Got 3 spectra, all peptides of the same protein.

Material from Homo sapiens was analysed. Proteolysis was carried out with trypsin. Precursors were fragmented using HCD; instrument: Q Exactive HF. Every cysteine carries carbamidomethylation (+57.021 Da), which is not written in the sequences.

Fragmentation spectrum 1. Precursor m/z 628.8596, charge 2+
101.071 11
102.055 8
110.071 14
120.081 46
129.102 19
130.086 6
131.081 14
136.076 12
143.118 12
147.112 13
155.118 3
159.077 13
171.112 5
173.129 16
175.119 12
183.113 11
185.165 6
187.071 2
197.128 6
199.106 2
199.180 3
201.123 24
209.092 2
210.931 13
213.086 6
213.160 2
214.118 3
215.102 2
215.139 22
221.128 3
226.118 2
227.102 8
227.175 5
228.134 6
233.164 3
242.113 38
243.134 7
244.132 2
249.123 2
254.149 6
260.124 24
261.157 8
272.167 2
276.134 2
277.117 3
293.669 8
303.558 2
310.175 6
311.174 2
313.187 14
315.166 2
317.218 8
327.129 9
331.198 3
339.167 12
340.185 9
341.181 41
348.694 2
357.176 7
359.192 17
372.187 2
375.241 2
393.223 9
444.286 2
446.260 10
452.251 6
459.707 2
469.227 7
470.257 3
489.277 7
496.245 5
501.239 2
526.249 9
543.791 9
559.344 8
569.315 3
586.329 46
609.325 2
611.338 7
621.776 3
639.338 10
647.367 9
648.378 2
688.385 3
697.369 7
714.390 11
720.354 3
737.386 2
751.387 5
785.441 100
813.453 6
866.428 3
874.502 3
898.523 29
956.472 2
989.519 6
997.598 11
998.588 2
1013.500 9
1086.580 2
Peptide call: SATVIPEIEGIK (secure)
Fragment assignments:
785.441 → y7
341.181 → b4-H2O
242.113 → b3-H2O
898.523 → y8
260.124 → b3
129.102 → y1-H2O
359.192 → b4
131.081 → a2
159.077 → b2
147.112 → y1
997.598 → y9
639.338 → internal PEIEGI
446.260 → y4
340.185 → internal IPE
526.249 → internal PEIEG
393.223 → y7++
317.218 → y3
559.344 → y5
102.055 → Imm-E
469.227 → internal PEIE
130.086 → y1-NH3
331.198 → a4
688.385 → y6

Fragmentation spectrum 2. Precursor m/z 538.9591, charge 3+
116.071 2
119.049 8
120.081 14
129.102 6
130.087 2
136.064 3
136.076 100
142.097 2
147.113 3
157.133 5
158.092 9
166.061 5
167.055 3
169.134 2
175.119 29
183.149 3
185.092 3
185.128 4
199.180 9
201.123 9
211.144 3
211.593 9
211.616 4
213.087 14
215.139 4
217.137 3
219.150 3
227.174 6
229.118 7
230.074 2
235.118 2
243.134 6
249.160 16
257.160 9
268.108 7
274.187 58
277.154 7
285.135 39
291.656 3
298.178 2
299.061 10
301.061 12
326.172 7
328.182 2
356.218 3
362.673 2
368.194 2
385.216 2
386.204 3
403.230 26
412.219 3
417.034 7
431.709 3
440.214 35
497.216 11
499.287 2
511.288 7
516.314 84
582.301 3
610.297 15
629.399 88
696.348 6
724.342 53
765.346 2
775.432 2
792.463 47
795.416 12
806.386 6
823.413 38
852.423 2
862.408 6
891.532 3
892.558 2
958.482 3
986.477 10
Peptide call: FHPDINVYIIEVR (secure)
Fragment assignments:
136.076 → Imm-Y
629.399 → y5
516.314 → y4
274.187 → y2
724.342 → b6
792.463 → y6
285.135 → b2
823.413 → b7
440.214 → internal PDIN
175.119 → y1
403.230 → y3
249.160 → internal YI-CO
610.297 → b5
120.081 → Imm-F
213.087 → internal PD
795.416 → a7
497.216 → b4
986.477 → b8
199.180 → internal II-CO
257.160 → y2-NH3
158.092 → y1-NH3
201.123 → internal DI-CO
229.118 → internal DI
277.154 → internal YI
326.172 → internal PDI
243.134 → internal IE
227.174 → internal II
806.386 → b7-NH3
696.348 → a6
215.139 → internal IE-CO
891.532 → y7
958.482 → a8
582.301 → a5
185.092 → internal PD-CO
386.204 → y3-NH3
356.218 → internal IIE
362.673 → b6++
385.216 → y3-H2O
775.432 → y6-NH3
235.118 → internal HP
499.287 → y4-NH3

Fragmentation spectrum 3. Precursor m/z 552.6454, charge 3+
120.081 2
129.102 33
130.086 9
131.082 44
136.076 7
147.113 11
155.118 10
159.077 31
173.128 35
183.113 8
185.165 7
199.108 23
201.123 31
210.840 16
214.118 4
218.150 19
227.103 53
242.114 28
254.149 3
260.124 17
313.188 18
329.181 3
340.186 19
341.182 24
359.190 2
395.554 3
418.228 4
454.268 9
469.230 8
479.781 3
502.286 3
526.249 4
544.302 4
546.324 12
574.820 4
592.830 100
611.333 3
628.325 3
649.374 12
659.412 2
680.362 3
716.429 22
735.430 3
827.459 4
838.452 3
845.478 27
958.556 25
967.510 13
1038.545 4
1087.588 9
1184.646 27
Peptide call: SATVIPEIEGIKAEAK (secure)
Fragment assignments:
592.830 → y11++
227.103 → internal PE
131.082 → a2
129.102 → y1-H2O
201.123 → y2-NH3
159.077 → b2
242.114 → b3-H2O
1184.646 → y11
845.478 → y8
958.556 → y9
341.182 → b4-H2O
199.108 → internal PE-CO
716.429 → y7
218.150 → y2
340.186 → internal IPE
260.124 → b3
649.374 → y12++
546.324 → y5
147.113 → y1
454.268 → b5-H2O
130.086 → y1-NH3
469.230 → internal PEIE
418.228 → y4
827.459 → y8-H2O
544.302 → y10++
526.249 → internal PEIEG
479.781 → y9++
329.181 → y3-H2O
680.362 → b7-H2O
659.412 → y6
359.190 → b4

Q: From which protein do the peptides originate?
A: Versican core protein (VCAN, P13611).